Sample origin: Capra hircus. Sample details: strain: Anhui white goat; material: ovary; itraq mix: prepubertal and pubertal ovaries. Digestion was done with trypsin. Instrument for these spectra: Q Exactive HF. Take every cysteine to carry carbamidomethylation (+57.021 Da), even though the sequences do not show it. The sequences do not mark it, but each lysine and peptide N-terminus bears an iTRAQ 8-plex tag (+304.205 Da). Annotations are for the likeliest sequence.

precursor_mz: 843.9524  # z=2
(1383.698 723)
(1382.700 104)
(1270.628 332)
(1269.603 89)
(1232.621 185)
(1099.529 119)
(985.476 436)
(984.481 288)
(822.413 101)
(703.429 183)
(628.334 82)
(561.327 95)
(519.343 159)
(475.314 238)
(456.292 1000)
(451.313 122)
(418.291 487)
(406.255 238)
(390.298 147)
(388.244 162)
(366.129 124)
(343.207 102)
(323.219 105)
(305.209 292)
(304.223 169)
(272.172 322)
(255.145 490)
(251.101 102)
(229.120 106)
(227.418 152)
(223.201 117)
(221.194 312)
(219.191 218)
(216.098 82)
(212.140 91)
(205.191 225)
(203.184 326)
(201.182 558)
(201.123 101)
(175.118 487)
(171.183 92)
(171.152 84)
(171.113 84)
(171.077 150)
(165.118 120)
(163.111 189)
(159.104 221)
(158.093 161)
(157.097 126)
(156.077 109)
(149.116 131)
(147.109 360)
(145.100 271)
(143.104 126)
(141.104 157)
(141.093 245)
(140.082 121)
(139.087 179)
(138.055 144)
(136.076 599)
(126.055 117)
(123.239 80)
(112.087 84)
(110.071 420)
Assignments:
ion	m/z
y1 +R	175.118
y2 +P	272.172
y3 +A	343.207
y4 +L	456.292
y8	984.481
y11 +GLD	1269.603
b1 +L	418.291
b2 +G	475.314
b4 +LD	703.429
y1-NH3	158.093
y2-NH3	255.145
a1	390.298
internal DYS	366.129
immonium R-NH3	112.087
immonium Y	136.076
intact tag	305.209
Suggested sequence: LGLDYSYDLAPR - almost certain
Chemical formula: C70[13C]7H119N18[15N]O23
Monoisotopic mass: 1685.8931 Da
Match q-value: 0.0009
Precursor neutral mass: 1685.890 Da